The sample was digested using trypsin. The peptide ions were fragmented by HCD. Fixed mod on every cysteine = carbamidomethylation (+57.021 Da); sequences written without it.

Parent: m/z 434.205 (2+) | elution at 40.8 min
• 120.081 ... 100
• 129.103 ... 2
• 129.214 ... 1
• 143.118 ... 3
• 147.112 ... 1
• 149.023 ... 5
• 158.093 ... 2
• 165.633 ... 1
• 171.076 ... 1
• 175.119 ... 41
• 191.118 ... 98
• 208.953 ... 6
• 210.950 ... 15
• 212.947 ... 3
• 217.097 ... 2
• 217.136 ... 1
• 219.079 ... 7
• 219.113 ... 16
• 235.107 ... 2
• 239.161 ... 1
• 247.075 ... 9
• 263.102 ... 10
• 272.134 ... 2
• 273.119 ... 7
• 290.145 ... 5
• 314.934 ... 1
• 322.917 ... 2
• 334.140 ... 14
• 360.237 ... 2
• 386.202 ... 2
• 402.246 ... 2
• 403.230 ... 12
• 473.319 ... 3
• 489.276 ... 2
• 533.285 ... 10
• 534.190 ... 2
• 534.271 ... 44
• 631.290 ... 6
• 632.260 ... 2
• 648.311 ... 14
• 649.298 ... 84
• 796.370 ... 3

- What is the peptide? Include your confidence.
  AFDMIN[+0.9840]R (99%)

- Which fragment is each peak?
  [(175.119, "y1"), (290.145, "y2"), (403.230, "y3"), (534.271, "y4"), (649.298, "y5"), (796.370, "y6"), (219.113, "b2"), (334.140, "b3"), (158.093, "y1-NH3"), (272.134, "y2-H2O"), (273.119, "y2-NH3"), (386.202, "y3-NH3"), (631.290, "y5-H2O"), (191.118, "a2"), (219.079, "int. DM-CO"), (235.107, "int. FD-CO"), (247.075, "int. DM"), (263.102, "int. FD"), (120.081, "Imm-F")]

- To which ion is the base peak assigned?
  The peak at m/z 120.081 is Imm-F: the immonium ion of phenylalanine.